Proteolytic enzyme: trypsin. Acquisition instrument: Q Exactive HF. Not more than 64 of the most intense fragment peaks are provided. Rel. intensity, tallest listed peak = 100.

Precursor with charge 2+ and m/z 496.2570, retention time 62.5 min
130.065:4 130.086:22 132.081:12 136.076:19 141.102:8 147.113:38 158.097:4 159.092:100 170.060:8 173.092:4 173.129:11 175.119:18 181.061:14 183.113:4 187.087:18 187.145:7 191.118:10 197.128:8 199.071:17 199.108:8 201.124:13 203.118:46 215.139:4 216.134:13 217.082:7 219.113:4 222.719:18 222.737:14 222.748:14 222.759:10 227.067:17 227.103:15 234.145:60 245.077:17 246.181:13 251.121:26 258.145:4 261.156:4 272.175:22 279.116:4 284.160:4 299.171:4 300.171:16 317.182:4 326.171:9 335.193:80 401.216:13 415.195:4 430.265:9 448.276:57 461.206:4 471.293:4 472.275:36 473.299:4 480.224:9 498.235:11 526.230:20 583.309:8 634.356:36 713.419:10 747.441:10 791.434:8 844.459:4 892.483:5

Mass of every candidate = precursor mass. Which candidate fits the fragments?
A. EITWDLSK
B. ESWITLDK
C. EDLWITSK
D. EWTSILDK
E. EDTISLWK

C: EDLWITSK.

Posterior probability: 99%
Peak annotations: 159.092 is immonium W | 335.193 is y3+ | 234.145 is y2+ | 448.276 is y4+ | 147.113 is y1+ | 634.356 is y5+ | 272.175 is int(LW-CO) | 130.086 is y1-NH3+ | 526.230 is b4-H2O+ | 227.067 is b2-H2O+ | 245.077 is b2+ | 300.171 is int(LW) | 401.216 is int(WIT) | 216.134 is y2-H2O+ | 747.441 is y6+ | 430.265 is y4-H2O+ | 197.128 is int(IT-H2O) | 187.145 is int(IT-CO) | 217.082 is a2+ | 317.182 is y3-H2O+ | 844.459 is y7-H2O+ | 215.139 is int(IT) | 415.195 is int(DLW)